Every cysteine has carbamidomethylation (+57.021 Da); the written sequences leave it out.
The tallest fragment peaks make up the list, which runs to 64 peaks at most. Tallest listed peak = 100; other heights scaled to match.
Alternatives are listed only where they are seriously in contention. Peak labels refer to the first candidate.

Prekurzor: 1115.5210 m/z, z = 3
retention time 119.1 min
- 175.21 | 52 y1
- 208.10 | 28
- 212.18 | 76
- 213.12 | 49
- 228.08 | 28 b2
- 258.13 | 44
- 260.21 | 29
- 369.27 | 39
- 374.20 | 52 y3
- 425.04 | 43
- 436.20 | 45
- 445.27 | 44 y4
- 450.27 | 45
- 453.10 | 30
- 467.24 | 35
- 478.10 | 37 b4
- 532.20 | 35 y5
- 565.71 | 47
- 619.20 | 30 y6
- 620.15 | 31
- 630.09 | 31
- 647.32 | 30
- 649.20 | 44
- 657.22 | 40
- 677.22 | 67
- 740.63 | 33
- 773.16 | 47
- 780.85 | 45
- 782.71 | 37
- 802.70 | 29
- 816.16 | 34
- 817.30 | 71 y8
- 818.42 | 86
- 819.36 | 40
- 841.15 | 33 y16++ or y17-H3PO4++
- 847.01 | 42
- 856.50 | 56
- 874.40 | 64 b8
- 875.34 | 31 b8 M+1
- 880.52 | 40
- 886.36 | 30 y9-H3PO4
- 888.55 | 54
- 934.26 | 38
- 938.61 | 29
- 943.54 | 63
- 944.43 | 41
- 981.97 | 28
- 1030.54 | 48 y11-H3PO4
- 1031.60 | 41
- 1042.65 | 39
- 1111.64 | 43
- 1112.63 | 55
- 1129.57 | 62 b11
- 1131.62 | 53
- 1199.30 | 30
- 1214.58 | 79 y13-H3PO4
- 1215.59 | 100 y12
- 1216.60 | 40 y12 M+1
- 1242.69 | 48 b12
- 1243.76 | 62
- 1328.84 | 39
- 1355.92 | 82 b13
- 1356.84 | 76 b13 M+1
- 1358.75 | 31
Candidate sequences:
1) LNLHPTPTPGTIIPNPDSS(ph)PSSGS(ph)PTSSAAQR: 0.75
2) LNLHPTPTPGTIIPNPDS(ph)SPSSGS(ph)PTSSAAQR: 0.15
Same sequence; the site is what is uncertain.
Source protein: Putative transcription factor SEF1 (SEF1, P34228)
Species: Saccharomyces cerevisiae
Measured neutral mass: 3343.541 Da

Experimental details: Sample species: Saccharomyces cerevisiae. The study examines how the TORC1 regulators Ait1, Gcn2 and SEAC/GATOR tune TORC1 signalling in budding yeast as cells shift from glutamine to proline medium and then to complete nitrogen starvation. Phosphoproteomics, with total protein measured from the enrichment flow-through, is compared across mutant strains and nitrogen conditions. The digesting enzyme was trypsin. Run on Orbitrap Fusion Lumos. Fragment m/z values are accurate only to about 0.5.